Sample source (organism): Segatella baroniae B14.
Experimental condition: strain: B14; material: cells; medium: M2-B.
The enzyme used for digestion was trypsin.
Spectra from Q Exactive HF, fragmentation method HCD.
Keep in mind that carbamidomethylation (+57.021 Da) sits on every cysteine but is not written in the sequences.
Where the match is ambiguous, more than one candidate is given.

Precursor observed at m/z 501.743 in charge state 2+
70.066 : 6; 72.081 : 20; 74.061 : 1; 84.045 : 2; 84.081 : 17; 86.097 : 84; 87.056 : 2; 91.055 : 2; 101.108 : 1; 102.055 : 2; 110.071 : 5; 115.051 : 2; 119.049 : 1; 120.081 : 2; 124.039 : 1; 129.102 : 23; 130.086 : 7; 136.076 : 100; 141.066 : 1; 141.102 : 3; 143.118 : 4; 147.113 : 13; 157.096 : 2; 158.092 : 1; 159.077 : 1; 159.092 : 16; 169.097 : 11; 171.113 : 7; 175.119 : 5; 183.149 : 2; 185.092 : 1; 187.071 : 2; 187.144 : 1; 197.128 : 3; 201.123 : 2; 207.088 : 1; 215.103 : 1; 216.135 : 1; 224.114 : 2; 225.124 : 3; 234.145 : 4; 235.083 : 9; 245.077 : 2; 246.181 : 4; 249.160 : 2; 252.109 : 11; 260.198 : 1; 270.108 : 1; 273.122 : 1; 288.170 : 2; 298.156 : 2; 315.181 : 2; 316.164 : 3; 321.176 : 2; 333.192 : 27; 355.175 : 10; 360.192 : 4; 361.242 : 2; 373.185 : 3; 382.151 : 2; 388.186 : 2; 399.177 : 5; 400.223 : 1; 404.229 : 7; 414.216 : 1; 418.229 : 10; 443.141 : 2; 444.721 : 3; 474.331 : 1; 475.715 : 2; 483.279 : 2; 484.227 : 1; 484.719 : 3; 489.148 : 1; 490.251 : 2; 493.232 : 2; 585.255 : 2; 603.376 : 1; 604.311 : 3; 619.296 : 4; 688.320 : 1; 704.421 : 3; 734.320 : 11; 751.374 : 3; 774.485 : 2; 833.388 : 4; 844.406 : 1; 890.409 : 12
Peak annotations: 147.113 = y1 | 234.145 = y2 | 321.176 = y3 | 418.229 = y4 | 604.311 = y5 | 751.374 = y6 | 444.721 = y7^2+ | 252.109 = b2 | 399.177 = b3 | 585.255 = b4 | 129.102 = y1-H2O | 130.086 = y1-NH3 | 216.135 = y2-H2O | 400.223 = y4-H2O | 235.083 = b2-NH3 | 382.151 = b3-NH3 | 87.056 = a1 | 224.114 = a2 | 493.232 = precursor-NH3^2+ | 70.066 = Imm-P | 84.081 = Imm-K-NH3 | 101.108 = Imm-K | 110.071 = Imm-H | 120.081 = Imm-F | 159.092 = Imm-W
Plausible peptides: {"NHFWPSSK": "near certain, 99%"}
Mods: none | Molecular formula: C47H63N13O12 | Monoisotopic mass: 1001.4719 Da | Bonds covered: 7 of 7 | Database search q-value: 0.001 | Organism: Segatella baroniae | Measured neutral mass: 1001.471 Da | Order not shown by the fragments: none